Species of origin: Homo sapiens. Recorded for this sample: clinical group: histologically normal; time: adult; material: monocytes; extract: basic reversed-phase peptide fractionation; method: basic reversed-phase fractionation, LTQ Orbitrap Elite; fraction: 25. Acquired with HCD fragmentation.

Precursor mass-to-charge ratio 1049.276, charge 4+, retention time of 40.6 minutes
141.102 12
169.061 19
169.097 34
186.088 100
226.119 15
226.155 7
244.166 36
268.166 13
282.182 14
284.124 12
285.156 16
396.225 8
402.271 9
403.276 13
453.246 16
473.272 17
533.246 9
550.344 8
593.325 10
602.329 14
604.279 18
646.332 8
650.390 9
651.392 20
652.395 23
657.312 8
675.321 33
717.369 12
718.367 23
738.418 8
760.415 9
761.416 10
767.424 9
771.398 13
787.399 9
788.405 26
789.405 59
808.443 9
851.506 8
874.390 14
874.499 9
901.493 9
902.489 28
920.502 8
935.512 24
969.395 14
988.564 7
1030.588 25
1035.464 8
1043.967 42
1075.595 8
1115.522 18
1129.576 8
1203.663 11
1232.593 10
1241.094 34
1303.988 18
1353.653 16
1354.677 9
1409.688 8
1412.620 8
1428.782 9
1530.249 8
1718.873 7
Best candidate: ANVPAVQQTLIHSQPQPALLPNQPHTHC[Carbamidomethyl]PEVDSDTQPK at M+1
P(correct): 90%
Next best: none close
Mods: carbamidomethylation on C28 | Formula: C181H286N54O59S | Monoisotopic mass: 4192.0760 Da | Intensity explained: 40% | Backbone bonds with an ion: 11 of 37 | Protein's organism: Homo sapiens | Observed mass: 4193.075 Da (M+1 peak) | Order taken from the database: A1-N2, P4-A5, V6-Q14, P15-Q16, P17-L20, P21-Q23, P24-T26, H27-C28, P29-D34, T35-Q36, P37-K38
Assignments: 186.088 b2; 1043.967 y18^2; 244.166 y2; 1241.094 y22^2; 675.321 int(PNQPHT); 169.061 b2-17; 1115.522 y10; 473.272 y4; 1353.653 y24^2; 285.156 b3; 453.246 b5; 282.182 int(PAL); 874.390 y15^2; 268.166 int(VPA); 1232.593 y22-17^2; 396.225 int(PAVQ); 1412.620 y12; 226.155 y2-18